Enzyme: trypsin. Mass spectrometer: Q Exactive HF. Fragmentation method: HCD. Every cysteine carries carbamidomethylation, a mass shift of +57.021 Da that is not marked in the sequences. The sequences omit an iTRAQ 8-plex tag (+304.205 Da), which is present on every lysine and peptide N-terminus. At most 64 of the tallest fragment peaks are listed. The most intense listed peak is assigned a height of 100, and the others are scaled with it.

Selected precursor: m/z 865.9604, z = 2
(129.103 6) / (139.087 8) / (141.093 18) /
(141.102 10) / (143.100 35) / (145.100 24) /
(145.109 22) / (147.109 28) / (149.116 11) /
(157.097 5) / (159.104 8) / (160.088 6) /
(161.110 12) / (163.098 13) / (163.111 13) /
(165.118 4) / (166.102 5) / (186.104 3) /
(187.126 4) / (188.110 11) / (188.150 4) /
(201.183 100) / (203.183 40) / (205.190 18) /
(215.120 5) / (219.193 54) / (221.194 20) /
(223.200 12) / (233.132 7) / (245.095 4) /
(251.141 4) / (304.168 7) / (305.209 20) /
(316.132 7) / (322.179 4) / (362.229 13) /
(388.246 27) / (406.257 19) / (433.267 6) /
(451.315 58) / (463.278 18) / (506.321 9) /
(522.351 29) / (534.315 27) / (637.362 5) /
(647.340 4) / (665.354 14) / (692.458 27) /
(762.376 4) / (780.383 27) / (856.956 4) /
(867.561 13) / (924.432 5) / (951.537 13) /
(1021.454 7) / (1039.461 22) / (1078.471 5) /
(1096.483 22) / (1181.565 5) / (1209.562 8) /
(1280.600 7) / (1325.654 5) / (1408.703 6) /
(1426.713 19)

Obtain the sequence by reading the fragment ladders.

The precursor at m/z 865.9604, charge 2+, has a neutral mass of 1729.906 Da.

y ladder, read from the C-terminal end, beginning with water plus a proton (19.018):
y1 451.315: +432.297 = K(+304.21)
y2 522.351: +71.036 = A
y4 692.458: +170.107 = possibly A + V, or G + L/I
y ion 951.537: +259.079 = unidentified residues
y ion 1325.654: +374.117 = unidentified residues
MH+ minus the last y ion: 405.26 = T with the terminal +304.21

b-ion series, N-terminus onward, starting at 1.007 (a proton):
b1 406.257: +405.250 = T with the terminal +304.21
b2 463.278: +57.021 = G
b3 534.315: +71.037 = A
b4 665.354: +131.039 = M
b5 780.383: +115.029 = D
b7 924.432: +144.049 = possibly G + S
b8 1039.461: +115.029 = D
b9 1096.483: +57.022 = G
b10 1209.562: +113.079 = L/I
b11 1280.600: +71.038 = A
From the last b ion to the whole peptide (MH+, less water): 432.30 = K(+304.21)

Sequence with mass gaps: TGAMD[144.049 Da]DGLAK. Leu and Ile weigh the same, so both are written L.

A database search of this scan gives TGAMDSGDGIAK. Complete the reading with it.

144.049 = SG (calculated 144.053)
Peptide mass: 1729.913 Da (calculated).

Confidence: 99%
Explained peaks: 305.209 intact tag; 406.257 b1; 451.315 y1; 463.278 b2; 506.321 a3; 522.351 y2; 534.315 b3; 637.362 a4; 647.340 b4-H2O; 665.354 b4; 692.458 y4; 762.376 b5-H2O; 780.383 b5; 856.956 parent-H2O^2; 924.432 b7; 951.537 y7; 1021.454 b8-H2O; 1039.461 b8; 1078.471 b9-H2O; 1096.483 b9; 1181.565 a10; 1209.562 b10; 1280.600 b11; 1325.654 y11